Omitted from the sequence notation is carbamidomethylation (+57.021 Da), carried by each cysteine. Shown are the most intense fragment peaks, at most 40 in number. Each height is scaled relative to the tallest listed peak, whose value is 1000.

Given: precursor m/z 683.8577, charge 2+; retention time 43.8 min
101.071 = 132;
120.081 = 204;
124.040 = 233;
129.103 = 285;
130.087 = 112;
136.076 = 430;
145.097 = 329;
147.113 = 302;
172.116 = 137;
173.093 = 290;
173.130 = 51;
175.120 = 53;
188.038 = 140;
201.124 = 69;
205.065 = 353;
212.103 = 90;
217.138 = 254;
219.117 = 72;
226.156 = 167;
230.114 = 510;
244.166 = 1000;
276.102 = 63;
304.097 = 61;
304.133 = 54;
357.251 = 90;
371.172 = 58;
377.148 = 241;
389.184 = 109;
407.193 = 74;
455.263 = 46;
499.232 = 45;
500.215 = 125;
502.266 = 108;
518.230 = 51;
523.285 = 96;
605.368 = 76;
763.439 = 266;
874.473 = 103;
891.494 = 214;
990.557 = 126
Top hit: TAGM[Oxidation]VQGTFTLPK
Match confidence: 99%
Calculated mass: 1365.6962 Da | Matched intensity: 70% | From protein: Uncharacterized protein (TPHV1_310012, A0A0B7GV42) | Position in protein: 60-72
Fragment ions:
m/z 101.071: Imm-Q
m/z 120.081: Imm-F
m/z 129.103: y1-H2O
m/z 130.087: y1-NH3
m/z 145.097: a2
m/z 147.113: y1
m/z 173.093: b2
m/z 205.065: int GM[Oxidation]
m/z 212.103: b3-H2O
m/z 226.156: y2-H2O
m/z 230.114: b3
m/z 244.166: y2
m/z 276.102: int AGM[Oxidation]
m/z 304.133: int GM[Oxidation]V
m/z 357.251: y3
m/z 377.148: b4
m/z 407.193: int GTFT
m/z 605.368: y5
m/z 763.439: y7
m/z 874.473: y8-NH3
m/z 891.494: y8
m/z 990.557: y9

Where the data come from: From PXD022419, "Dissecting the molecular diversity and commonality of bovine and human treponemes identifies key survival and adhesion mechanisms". Experimental condition: material: cell pellet. Digestion: trypsin. Data were collected on Q Exactive.